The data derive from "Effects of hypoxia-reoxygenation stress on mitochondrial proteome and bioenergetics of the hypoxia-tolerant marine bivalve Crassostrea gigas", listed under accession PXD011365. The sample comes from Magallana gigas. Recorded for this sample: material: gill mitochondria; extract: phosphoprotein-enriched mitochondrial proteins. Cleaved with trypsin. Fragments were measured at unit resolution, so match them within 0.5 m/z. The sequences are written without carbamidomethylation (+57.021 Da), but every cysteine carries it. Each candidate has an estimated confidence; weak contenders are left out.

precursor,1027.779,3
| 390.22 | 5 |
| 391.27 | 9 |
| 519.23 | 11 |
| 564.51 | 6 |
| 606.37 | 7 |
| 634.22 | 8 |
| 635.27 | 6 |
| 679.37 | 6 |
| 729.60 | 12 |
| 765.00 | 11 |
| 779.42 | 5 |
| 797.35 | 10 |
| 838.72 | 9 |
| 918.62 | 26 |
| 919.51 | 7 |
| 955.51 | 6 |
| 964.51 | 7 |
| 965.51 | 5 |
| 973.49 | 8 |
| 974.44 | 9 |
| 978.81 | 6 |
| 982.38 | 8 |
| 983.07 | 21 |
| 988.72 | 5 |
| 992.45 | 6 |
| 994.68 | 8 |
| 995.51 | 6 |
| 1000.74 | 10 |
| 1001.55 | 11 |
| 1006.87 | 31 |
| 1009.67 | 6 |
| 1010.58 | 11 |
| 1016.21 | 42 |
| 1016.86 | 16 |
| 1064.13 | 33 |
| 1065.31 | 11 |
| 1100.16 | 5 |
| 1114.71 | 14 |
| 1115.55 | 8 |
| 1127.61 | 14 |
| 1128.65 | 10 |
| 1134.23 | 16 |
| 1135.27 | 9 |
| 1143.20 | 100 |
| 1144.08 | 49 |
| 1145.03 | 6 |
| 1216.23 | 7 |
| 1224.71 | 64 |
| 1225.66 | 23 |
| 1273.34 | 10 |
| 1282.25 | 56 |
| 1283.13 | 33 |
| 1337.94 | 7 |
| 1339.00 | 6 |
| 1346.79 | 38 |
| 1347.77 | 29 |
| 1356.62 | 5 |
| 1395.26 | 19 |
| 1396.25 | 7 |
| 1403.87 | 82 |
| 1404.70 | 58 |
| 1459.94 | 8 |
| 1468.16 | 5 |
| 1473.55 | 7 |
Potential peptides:
* M(ox)QNEDYGTYQCFATNDYGTSISKPFK | 70%
* M(ox)QNEDYGTYQCFATNDYGTSLSKPFK | 25%
Fragment annotation (first sequence): b3 390.22, y3 391.27, b4 or y4 519.23, y10^2 564.51, y5 606.37, b5 634.22, y13^2 729.60, y14^2 765.00, b6 797.35, y15^2 838.72, y16^2 918.62, b8 955.51, y9 964.51, y9 M+1 965.51, y17^2 982.38, y18^2 1064.13, y19^2 1114.71, y10 1127.61, y10 M+1 1128.65, y20-H2O^2 1134.23, y20^2 1143.20, y21^2 1224.71, y22-H2O^2 or b22-H2O^2 1273.34, y22^2 or b22^2 1282.25, y23^2 1346.79, y12 1356.62, y24^2 1403.87